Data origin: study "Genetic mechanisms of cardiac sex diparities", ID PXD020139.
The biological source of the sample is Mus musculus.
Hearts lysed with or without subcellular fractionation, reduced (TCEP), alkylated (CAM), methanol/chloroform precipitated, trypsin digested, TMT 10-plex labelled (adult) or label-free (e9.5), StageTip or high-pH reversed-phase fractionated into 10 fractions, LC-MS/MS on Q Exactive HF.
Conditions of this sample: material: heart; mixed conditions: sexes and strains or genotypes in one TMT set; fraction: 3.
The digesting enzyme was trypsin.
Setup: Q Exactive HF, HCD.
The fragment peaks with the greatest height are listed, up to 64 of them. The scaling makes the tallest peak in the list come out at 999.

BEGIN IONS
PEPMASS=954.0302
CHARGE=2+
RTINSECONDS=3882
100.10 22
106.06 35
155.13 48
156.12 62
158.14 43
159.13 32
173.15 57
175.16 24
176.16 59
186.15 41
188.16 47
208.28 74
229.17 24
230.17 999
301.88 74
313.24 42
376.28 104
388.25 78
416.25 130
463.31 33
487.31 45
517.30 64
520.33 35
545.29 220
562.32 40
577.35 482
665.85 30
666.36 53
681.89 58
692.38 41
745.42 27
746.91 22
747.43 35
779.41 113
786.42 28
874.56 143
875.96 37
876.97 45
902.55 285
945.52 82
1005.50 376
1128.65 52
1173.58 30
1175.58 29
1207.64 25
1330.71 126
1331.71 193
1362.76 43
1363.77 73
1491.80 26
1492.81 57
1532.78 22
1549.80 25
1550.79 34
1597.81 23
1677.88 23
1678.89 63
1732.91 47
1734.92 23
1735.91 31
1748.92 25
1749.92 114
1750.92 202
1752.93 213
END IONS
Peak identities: y1 +K(tmt) 376.28; y2 +S 463.31; y3 +G 520.33; y4 +G 577.35; y5 +D 692.38; y6 +S 779.41; y8 +PE 1005.50; y9 +K(tmt) 1362.76; y9(2+) 681.89; y10 +E 1491.80; b1 +(tmt)-W 416.25; b2 +E 545.29; b3 +K(tmt) 902.55; b5 +PE 1128.65; b7 +SD 1330.71; b7(2+) 665.85; a1 388.25; a2 517.30; a3 874.56; parent-NH3(2+) 945.52; internal-EK(tmt) 487.31; tag ion 230.17; b7 M+1 1331.71
Sequences that fit: {"(tmt)-WEK(tmt)PESDGGSK(tmt)": "very strong, 99%"}
Calculated mass: 1906.0405 Da
Mass error: +2.8 ppm
Intensity explained: 65%
Cleavages seen: 9 of 10
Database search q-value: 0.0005
Observed mass: 1906.046 Da
Order taken from the database: P4-E5